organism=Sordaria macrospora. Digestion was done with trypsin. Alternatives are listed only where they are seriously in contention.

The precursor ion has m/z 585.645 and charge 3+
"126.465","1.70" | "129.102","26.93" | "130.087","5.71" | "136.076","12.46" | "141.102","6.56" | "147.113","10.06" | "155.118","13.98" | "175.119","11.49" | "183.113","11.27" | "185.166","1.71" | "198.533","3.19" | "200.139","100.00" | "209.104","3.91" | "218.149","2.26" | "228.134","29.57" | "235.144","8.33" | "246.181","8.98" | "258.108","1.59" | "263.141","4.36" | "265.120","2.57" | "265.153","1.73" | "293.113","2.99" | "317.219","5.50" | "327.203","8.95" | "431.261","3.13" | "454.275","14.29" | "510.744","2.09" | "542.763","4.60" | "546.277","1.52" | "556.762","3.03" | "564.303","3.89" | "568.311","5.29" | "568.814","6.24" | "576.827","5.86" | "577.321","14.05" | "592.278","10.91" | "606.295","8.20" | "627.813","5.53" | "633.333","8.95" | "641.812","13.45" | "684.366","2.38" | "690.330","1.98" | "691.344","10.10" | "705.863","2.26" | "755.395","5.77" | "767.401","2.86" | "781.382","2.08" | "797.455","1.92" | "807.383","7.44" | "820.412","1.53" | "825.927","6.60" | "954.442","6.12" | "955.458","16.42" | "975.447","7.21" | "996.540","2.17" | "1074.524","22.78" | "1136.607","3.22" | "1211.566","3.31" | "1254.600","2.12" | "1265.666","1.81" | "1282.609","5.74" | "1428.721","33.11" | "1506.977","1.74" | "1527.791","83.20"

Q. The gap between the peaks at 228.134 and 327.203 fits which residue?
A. A difference of 99.069 is observed; it matches valine (V), residue mass 99.068.

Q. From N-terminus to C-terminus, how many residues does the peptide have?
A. Residues: 16.

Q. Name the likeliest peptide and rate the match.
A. NIVYEAAARPTDHAVK
How sure: 99%

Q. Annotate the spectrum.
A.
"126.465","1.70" ? | "129.102","26.93" y1-H2O | "130.087","5.71" y1-NH3 | "136.076","12.46" immonium Y | "141.102","6.56" ? | "147.113","10.06" y1 | "155.118","13.98" ? | "175.119","11.49" ? | "183.113","11.27" ? | "185.166","1.71" ? | "198.533","3.19" ? | "200.139","100.00" a2 | "209.104","3.91" internal-HA | "218.149","2.26" ? | "228.134","29.57" b2 | "235.144","8.33" internal-VY-CO | "246.181","8.98" y2 | "258.108","1.59" ? | "263.141","4.36" internal-VY | "265.120","2.57" internal-YE-CO | "265.153","1.73" ? | "293.113","2.99" internal-YE | "317.219","5.50" y3 | "327.203","8.95" b3 | "431.261","3.13" ? | "454.275","14.29" y4 | "510.744","2.09" ? | "542.763","4.60" ? | "546.277","1.52" ? | "556.762","3.03" ? | "564.303","3.89" ? | "568.311","5.29" ? | "568.814","6.24" y11 2+ | "576.827","5.86" ? | "577.321","14.05" ? | "592.278","10.91" ? | "606.295","8.20" ? | "627.813","5.53" ? | "633.333","8.95" y12 2+ | "641.812","13.45" ? | "684.366","2.38" ? | "690.330","1.98" ? | "691.344","10.10" ? | "705.863","2.26" y13-H2O 2+ | "755.395","5.77" y14-H2O 2+ | "767.401","2.86" y7 | "781.382","2.08" ? | "797.455","1.92" ? | "807.383","7.44" ? | "820.412","1.53" ? | "825.927","6.60" ? | "954.442","6.12" ? | "955.458","16.42" ? | "975.447","7.21" ? | "996.540","2.17" ? | "1074.524","22.78" ? | "1136.607","3.22" y11 | "1211.566","3.31" ? | "1254.600","2.12" ? | "1265.666","1.81" y12 | "1282.609","5.74" ? | "1428.721","33.11" y13 | "1506.977","1.74" ? | "1527.791","83.20" y14

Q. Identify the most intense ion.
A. m/z 200.139 corresponds to a2, i.e. the first 2 residues (NI), charge 1+, minus CO.

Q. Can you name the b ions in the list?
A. b2 and b3.